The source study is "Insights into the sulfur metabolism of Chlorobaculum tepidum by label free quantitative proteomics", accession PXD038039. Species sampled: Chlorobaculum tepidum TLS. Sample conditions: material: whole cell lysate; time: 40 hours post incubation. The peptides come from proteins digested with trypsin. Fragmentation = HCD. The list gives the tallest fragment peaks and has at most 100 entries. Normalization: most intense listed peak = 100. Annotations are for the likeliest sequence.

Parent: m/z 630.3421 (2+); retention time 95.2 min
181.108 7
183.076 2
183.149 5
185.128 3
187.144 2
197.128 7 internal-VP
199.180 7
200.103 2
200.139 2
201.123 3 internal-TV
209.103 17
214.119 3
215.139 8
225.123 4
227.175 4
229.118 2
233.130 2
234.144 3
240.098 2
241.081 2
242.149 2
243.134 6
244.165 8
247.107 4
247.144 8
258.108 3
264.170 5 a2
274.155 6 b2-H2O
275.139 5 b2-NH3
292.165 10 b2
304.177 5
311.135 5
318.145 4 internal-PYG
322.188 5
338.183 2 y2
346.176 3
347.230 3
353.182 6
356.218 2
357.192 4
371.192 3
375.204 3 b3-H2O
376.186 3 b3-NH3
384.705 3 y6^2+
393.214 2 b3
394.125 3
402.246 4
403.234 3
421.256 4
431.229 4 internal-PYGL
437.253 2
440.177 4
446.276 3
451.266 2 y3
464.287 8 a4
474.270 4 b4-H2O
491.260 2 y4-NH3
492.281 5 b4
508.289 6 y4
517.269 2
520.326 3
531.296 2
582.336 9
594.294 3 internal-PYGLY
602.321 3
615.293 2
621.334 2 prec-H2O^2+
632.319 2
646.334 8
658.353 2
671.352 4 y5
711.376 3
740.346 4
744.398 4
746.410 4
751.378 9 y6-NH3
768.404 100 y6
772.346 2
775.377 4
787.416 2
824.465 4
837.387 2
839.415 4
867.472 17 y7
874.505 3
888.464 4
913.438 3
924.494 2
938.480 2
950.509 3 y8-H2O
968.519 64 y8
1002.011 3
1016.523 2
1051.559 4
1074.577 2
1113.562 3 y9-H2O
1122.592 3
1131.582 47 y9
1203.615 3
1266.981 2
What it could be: {"KYTVPYGLYR": 0.99}
Modified residues: none
Formula: C61H90N14O15
Monoisotopic mass: 1258.6710 Da
Explained intensity: 56%
From protein: CRISPR-associated protein, TM1801 family (CT1132, Q8KDC2)
Residues: 185-194
Species: Chlorobaculum tepidum
Observed mass: 1258.670 Da
Another precursor seems to contribute: ELQLEPM(ox)VQR/2 at m/z 629.83, with b2 243.134, b3 371.192, y3 402.246, y5 646.334, y6 775.377, y7 888.464, y8 1016.523